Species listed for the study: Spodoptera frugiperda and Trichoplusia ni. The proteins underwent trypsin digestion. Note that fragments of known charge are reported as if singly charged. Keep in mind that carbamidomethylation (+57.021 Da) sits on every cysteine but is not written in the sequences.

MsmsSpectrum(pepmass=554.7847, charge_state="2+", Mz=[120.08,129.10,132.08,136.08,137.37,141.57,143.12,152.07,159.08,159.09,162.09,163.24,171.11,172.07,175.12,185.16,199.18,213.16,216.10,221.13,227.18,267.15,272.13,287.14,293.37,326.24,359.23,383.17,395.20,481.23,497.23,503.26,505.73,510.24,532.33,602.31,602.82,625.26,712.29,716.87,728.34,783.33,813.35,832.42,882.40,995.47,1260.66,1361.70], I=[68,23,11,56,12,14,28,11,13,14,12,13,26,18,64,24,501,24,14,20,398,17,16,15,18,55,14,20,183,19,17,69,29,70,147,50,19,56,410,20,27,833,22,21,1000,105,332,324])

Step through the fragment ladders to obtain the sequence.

In neutral form, the 2+ precursor at m/z 554.7847 has a mass of 1107.555 Da.

y series, read from the C-terminus, starting from water plus a proton (19.018):
y1 175.12: +156.10 = R
y3 395.20: +220.08 = a gap (could be G + Y, in either order)
y5 625.26: +230.06 = perhaps D + D
y6 712.29: +87.03 = S
y7 783.33: +71.04 = A
y8 882.40: +99.07 = V
y9 995.47: +113.07 = L/I
The last y ion falls 113.09 short of MH+, which corresponds to L/I

The b-ion series, read from the N-terminus, with a start of 1.007 (one proton):
b2 227.18: +226.17 = perhaps L/I + L/I
b3 326.24: +99.06 = V

The steps fix LLVAS[230.06 Da][220.08 Da]R, where a mass stands for residues that they leave open. Read L as L or I.

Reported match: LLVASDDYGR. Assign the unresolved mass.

DD weighs 230.054, for the gap of 230.06.
YG weighs 220.085, for the gap of 220.08.
Total: 1107.556 Da calculated, 1107.555 Da from the precursor.

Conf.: 0.99
Peak labels: y8 at 882.40, y7 at 783.33, a2 at 199.18, y6 at 712.29, b2 at 227.18, y3 at 395.20, y9 at 995.47, y1 at 175.12, immonium Y at 136.08, y5 at 625.26, b3 at 326.24, int(VA-28) at 143.12, int(VA) at 171.11, int(LV) at 213.16, int(LV-28) at 185.16, int(AS) at 159.08